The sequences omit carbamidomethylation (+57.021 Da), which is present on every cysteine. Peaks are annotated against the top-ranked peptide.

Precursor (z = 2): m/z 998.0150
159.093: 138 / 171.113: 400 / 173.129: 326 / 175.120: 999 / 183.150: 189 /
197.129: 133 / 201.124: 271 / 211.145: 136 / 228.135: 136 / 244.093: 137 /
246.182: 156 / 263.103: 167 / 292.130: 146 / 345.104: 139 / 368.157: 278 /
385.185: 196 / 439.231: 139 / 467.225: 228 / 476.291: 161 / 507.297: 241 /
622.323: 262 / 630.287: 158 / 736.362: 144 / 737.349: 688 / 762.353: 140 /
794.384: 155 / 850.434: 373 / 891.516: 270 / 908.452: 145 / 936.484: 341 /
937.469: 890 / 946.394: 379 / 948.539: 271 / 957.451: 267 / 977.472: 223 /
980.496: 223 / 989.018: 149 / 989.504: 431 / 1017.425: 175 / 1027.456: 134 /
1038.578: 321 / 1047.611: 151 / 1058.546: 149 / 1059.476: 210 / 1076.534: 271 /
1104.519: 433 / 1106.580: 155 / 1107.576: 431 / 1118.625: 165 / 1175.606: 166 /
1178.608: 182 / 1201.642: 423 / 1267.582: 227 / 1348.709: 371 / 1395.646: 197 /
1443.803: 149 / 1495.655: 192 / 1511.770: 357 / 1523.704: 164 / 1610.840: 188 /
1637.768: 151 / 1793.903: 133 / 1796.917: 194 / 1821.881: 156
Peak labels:
- y1+, 175.120
- b3-NH3+, 368.157
- b3+, 385.185
- b4-NH3+, 467.225
- b5-NH3+, 630.287
- b11++, 762.353
- b6+, 794.384
- y7+, 891.516
- b7+, 957.451
- precursor-H2O++, 989.018
- precursor-NH3++, 989.504
- y8+, 1038.578
- b8+, 1104.519
- y9+, 1201.642
- b9+, 1267.582
- y10+, 1348.709
- b10+, 1395.646
- y11+, 1511.770
- b11+, 1523.704
- y12+, 1610.840
- y14+, 1796.917
Call: (+42.01)-RGEVYFYFYQQLLAR
How sure: 85%
Mods: acetylation on the N-terminus | Elemental formula: C96H135N23O24 | Bonds covered: 11 of 14 | Neutral mass: 1994.015 Da | Residues the ladder does not order: G2-E3, L12-A14

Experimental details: The specimen is from Bombyx mori. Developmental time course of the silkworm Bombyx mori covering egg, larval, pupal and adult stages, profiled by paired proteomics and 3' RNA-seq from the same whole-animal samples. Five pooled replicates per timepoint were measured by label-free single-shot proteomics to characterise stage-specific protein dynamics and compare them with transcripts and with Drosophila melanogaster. Experimental condition: material: whole animal; time: pupa, day 3 post-pupation; stage: pupa. Proteins were digested with trypsin. Tandem mass spectra were obtained on Orbitrap Exploris 480 by means of HCD fragmentation.